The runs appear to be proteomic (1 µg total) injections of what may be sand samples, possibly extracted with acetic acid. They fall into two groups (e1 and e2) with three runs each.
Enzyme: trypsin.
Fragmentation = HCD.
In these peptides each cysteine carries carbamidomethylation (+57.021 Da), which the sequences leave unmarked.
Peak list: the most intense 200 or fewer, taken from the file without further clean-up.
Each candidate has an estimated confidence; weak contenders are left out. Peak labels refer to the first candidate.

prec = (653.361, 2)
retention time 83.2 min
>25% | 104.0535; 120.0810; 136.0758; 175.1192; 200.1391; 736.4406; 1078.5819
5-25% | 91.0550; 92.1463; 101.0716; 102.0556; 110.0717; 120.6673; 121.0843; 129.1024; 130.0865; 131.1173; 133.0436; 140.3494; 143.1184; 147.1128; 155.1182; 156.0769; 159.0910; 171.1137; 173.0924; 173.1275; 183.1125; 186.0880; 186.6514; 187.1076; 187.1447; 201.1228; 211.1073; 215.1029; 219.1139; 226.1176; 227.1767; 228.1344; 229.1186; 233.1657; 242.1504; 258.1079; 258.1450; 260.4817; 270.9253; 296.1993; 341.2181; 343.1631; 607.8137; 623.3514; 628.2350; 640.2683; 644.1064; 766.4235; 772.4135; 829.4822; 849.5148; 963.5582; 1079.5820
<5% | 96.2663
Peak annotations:
120.0810: Imm-F
121.0843: Imm-F iso1
175.1192: y1
200.1391: a2
211.1073: b2-NH3
228.1344: b2
341.2181: int. NLL
343.1631: b3
623.3514: y5
736.4406: y6
849.5148: y7
963.5582: y8
1078.5819: y9
1079.5820: y9 iso1
What it could be:
  NLDNLLSTFLR 0.99
Theoretical neutral mass: 1304.7089 Da
Share of listed intensity explained: 40%
Neutral mass: 1304.707 Da
Order taken from the database: N1-L2, S7-L10